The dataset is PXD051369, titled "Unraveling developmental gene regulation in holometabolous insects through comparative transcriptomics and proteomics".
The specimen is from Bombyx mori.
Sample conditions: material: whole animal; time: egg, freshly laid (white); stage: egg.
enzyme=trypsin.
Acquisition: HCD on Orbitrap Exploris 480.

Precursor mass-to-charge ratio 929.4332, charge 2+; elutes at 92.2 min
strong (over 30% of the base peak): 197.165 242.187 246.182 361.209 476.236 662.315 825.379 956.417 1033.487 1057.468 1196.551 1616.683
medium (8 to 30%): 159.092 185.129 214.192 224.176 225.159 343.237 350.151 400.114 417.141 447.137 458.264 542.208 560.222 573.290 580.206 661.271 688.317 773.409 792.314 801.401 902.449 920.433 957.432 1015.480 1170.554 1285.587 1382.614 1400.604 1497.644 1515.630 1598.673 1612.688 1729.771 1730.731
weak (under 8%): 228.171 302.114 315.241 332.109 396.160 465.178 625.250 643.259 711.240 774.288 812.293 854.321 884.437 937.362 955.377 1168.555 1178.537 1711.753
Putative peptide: KITDDDLTMYWDDVK [99%]
Chemical formula: C82H124N18O29S | Share of listed intensity explained: 83% | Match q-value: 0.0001 | Measured neutral mass: 1856.852 Da | Residues whose order the peaks leave open: none
Interpreted peaks:
ion	m/z
immonium W	159.09
a2	214.19
b2-H2O	224.18
b2-NH3	225.16
y2-H2O	228.17
b2	242.19
y2	246.18
internal WD	302.11
a3	315.24
internal TDD	332.11
b3	343.24
internal YW	350.15
y3	361.21
internal TMY	396.16
internal WDD	417.14
internal TDDD	447.14
b4	458.26
internal YWD	465.18
y4	476.24
b5	573.29
internal YWDD	580.21
y5	662.32
b6	688.32
a7	773.41
b7	801.40
y6	825.38
b8-H2O	884.44
b8	902.45
prec-H2O++	920.43
y7	956.42
b9-H2O	1015.48
b9	1033.49
y8	1057.47
a10	1168.56
y9	1170.55
b10-H2O	1178.54
b10	1196.55
y10	1285.59
y11	1400.60
y12	1515.63
y13-H2O	1598.67
b13	1612.69
y13	1616.68
b14	1711.75
y14	1729.77